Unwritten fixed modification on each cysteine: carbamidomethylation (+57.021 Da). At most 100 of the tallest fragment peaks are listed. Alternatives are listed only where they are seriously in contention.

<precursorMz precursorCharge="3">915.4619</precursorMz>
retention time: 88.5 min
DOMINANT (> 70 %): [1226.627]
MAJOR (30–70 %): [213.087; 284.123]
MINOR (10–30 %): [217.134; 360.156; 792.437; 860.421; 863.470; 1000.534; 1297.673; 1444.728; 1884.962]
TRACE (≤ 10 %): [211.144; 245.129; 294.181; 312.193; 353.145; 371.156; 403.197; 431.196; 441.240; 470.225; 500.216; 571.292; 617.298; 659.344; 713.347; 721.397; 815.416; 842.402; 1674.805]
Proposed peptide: FPDASVSGVPITEFAPEHAAAQAYLR
Confidence: confident
Mods: none
Molecular formula: C125H186N32O38
Calculated monoisotopic mass: 2743.3606 Da
Precursor mass error: +1.2 ppm
Share of listed intensity explained: 93%
Backbone bonds with an ion: 13 of 25
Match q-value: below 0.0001
Stretches of unproven order: F1-P2, S5-V6, S7-V9, P10-I11, T12-E13, P16-E17, A21-R26
Matched peaks:
int(PI) 211.144
int(PD) 213.087
a2 217.134
b2 245.129
int(PDA) 284.123
int(PIT-H2O) 294.181
int(PIT) 312.193
b3 360.156
int(PDAS) 371.156
a4 403.197
b4 431.196
int(PDASV) 470.225
b5-H2O 500.216
b6 617.298
int(PITEFA) 659.344
y6 721.397
y7 792.437
b9-H2O 842.402
b9 860.421
y8 863.470
y9 1000.534
y11 1226.627
y12 1297.673
y13 1444.728
y15 1674.805
y17 1884.962

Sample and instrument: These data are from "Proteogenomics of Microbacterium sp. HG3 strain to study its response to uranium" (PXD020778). The sample was sourced from Microbacterium sp. Sample conditions: strain: HG3. The enzyme used for digestion was trypsin. Acquisition was done on Q Exactive HF.